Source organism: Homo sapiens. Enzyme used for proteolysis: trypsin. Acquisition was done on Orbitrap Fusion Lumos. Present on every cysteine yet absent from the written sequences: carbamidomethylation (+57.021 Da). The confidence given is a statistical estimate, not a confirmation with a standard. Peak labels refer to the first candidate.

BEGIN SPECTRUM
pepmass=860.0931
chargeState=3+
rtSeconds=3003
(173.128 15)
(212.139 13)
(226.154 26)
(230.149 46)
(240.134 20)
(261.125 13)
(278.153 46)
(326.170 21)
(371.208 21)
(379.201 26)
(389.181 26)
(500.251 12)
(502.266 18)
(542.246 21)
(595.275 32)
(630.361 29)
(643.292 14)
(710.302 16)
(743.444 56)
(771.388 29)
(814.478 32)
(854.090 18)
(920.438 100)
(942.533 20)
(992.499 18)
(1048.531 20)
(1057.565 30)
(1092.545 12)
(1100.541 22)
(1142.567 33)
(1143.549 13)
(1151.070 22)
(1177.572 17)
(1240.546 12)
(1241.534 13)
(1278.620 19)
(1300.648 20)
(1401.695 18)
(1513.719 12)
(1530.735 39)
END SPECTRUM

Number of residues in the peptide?
The peptide has 22 residues.

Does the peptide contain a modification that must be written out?
The answer is no.

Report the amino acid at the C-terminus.
The residue is methionine (M).

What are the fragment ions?
278.153 = y(2) +KM; 379.201 = y(3) +T; 595.275 = y(5) +SE; 710.302 = y(6) +D; 920.438 = y(8) +PI; 1048.531 = y(9) +K; 1177.572 = y(10) +E; 1278.620 = y(11) +T; 226.154 = b(2) +KP; 630.361 = b(5) +YQL; 743.444 = b(6) +I; 814.478 = b(7) +A; 942.533 = b(8) +Q; 1057.565 = b(9) +D; 1300.648 = b(11) +NE; 1401.695 = b(12) +T; 1530.735 = b(13) +E; 992.499 = b(17)++; 1100.541 = b(19)++ +SE; 1151.070 = b(20)++ +T; 261.125 = y(2)-NH3; 371.208 = b(3)-H2O; 500.251 = b(4)-NH3; 1513.719 = b(13)-NH3; 854.090 = precursor-H2O+++; 212.139 = int. TK-H2O; 230.149 = int. TK; 326.170 = int. PID; 389.181 = int. PYQ; 502.266 = int. PYQL; 542.246 = int. PIDSE; 643.292 = int. PIDSET

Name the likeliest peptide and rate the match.
KPYQLIAQDNETEKPIDSETKM
Confidence: high, 99%
Other candidates: none in contention

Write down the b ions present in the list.
b2, b5, b6, b7, b8, b9, b11, b12, b13, b17, b19 and b20.

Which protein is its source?
Excitatory amino acid transporter 1 (SLC1A3, P43003), residues 521 to 542.

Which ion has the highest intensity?
The peak at m/z 920.438 is y(8): the last 8 residues (PIDSETKM), charge 1+.